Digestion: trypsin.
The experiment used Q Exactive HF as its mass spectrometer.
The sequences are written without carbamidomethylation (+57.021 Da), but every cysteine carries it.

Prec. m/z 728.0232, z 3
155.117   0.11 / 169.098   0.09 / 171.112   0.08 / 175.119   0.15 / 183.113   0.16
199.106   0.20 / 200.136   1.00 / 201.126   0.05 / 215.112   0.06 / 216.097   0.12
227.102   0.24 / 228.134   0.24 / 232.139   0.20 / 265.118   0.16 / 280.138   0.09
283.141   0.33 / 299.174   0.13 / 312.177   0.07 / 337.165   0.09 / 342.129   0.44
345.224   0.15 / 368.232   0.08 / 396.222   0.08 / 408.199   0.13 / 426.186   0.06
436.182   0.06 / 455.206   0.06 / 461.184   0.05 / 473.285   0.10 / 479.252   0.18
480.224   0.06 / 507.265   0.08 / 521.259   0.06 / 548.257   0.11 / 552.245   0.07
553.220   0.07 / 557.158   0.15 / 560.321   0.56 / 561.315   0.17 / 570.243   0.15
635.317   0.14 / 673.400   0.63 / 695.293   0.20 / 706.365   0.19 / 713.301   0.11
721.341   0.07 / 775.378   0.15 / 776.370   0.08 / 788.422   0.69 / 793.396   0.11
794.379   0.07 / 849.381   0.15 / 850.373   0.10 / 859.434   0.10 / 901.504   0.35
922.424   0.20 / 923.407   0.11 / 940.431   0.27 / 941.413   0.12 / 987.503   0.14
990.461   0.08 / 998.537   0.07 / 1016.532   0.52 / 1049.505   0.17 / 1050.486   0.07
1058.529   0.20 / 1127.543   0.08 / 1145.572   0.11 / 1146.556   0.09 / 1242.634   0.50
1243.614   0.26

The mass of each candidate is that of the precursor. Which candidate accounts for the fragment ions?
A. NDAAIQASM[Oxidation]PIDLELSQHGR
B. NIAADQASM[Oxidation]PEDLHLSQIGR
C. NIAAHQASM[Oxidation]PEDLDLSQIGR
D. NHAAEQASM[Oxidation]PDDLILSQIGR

C - NIAAHQASM[Oxidation]PEDLDLSQIGR. Matched b and y fragment ions: 3 for A, 9 for B, 18 for C and 6 for D.

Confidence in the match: 99%
What each peak is: 175.119 = y1, 232.139 = y2, 345.224 = y3, 473.285 = y4, 560.321 = y5, 673.400 = y6, 788.422 = y7, 901.504 = y8, 1016.532 = y9, 1145.572 = y10, 1242.634 = y11, 228.134 = b2, 299.174 = b3, 507.265 = b5, 635.317 = b6, 706.365 = b7, 793.396 = b8, 940.431 = b9, 215.112 = y2-NH3, 998.537 = y9-H2O, 775.378 = b8-H2O, 776.370 = b8-NH3, 922.424 = b9-H2O, 923.407 = b9-NH3, 200.136 = a2, 171.112 = internal IG, 199.106 = internal PE-CO, 216.097 = internal SQ, 227.102 = internal PE, 280.138 = internal AAH, 342.129 = internal PED, 408.199 = internal AAHQ, 570.243 = internal PEDLD